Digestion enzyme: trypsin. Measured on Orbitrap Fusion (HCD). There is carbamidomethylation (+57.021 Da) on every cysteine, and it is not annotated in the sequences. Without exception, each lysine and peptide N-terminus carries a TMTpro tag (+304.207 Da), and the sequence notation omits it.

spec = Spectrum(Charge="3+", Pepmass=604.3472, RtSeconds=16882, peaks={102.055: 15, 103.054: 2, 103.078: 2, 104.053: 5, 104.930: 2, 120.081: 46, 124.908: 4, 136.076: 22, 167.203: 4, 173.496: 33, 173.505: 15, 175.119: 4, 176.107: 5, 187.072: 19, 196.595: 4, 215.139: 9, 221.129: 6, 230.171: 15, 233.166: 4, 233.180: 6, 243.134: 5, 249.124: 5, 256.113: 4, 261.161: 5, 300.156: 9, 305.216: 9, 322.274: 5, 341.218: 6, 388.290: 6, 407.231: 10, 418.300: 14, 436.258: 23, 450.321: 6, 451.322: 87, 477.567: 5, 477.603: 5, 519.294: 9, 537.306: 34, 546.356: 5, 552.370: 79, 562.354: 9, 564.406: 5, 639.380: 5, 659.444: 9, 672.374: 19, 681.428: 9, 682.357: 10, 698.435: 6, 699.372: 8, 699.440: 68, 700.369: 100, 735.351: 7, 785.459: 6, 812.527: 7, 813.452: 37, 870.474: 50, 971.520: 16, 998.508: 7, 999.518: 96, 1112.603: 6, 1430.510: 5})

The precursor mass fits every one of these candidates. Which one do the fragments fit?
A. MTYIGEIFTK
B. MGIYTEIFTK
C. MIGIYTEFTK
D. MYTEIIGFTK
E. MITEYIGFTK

A (MTYIGEIFTK).

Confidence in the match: 99%
Fragment ions: y1 +K at 451.32; y2 +T at 552.37; y3 +F at 699.44; y4 +I at 812.53; b1 +M at 436.26; b2 +T at 537.31; b3 +Y at 700.37; b4 +I at 813.45; b5 +G at 870.47; b6 +E at 999.52; b7 +I at 1112.60; y3-H2O at 681.43; y3-H2O^2 at 341.22; b2-H2O at 519.29; b3-H2O at 682.36; a3 at 672.37; a4 at 785.46; a6 at 971.52; internal GE at 187.07; internal EI-CO at 215.14; internal FT-CO at 221.13; internal IF-CO at 233.17; internal EI at 243.13; internal FT at 249.12; internal IF at 261.16; internal IGE at 300.16; immonium E at 102.06; immonium M at 104.05; immonium F at 120.08; immonium Y at 136.08; cleaved tag at 305.22